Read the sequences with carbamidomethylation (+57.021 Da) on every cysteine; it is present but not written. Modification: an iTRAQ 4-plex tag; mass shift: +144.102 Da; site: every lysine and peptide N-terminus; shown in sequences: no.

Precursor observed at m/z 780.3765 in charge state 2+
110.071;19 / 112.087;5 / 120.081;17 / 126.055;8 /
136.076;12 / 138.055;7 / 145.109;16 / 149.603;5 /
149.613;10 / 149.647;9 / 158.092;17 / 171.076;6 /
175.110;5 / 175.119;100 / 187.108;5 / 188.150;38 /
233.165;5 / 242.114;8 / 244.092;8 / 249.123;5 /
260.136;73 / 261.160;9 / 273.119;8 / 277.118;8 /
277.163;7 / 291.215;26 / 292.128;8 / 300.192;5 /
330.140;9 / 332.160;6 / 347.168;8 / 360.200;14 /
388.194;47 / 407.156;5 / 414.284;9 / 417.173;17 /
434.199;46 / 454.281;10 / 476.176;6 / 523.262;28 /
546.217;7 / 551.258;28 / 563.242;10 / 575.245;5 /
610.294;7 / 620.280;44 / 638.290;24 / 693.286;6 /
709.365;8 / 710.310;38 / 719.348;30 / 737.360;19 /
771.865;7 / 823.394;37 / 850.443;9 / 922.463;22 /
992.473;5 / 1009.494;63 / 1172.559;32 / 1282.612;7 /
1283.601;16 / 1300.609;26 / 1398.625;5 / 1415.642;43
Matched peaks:
175.12,y1
260.14,b1
1009.49,y9
388.19,b2
434.20,y4
620.28,b4-H2O
710.31,y6
823.39,y7
1172.56,y10
719.35,b5-H2O
523.26,a3
551.26,b3
1300.61,y11
638.29,b4
922.46,y8
737.36,b5
417.17,y4-NH3
120.08,F immonium
158.09,y1-NH3
1283.60,y11-NH3
145.11,intact tag
360.20,a2
136.08,Y immonium
563.24,y5
330.14,y3-NH3
850.44,b6
261.16,internal-IF
709.37,a5
273.12,y2-NH3
277.12,internal-FE
347.17,y3
292.13,internal-QY
546.22,y5-NH3
771.87,precursor-NH3^2
610.29,a4
1282.61,y11-H2O
693.29,y6-NH3
233.17,internal-IF-CO
187.11,internal-SV
300.19,internal-SVI
249.12,internal-FE-CO
112.09,R-NH3 immonium
992.47,y9-NH3
Possible identities:
1. DQYSVIFESGDR [almost certain, 99%]
Mods: only the fixed ones | Elemental formula: C65[13C]3H102N17[15N]O24 | Bonds covered: 10 of 11 | Protein: Eukaryotic translation initiation factor 3 subunit B (Eif3b, Q8JZQ9) | Order not shown by the fragments: G10-D11

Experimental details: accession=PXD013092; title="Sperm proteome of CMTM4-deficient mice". The sample was taken from Mus musculus. Recorded for this sample: material: sperm; itraq mix: Cmtm4 knockout and wild type. Protease: trypsin. Acquisition was done on Q Exactive.